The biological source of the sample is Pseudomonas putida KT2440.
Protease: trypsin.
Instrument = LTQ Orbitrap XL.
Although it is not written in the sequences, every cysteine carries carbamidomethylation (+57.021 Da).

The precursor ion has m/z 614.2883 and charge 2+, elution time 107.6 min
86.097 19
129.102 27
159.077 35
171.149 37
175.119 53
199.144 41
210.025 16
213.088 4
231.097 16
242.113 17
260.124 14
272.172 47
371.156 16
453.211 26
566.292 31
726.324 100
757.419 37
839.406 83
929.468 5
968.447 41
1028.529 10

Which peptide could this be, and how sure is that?
TGTELCLYDR (99%)

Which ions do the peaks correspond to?
175.119 [y1] | 453.211 [y3] | 566.292 [y4] | 726.324 [y5] | 839.406 [y6] | 968.447 [y7] | 159.077 [b2] | 260.124 [b3] | 242.113 [b3-H2O] | 371.156 [b4-H2O] | 213.088 [int TE-H2O] | 231.097 [int TE] | 86.097 [imm(L/I)]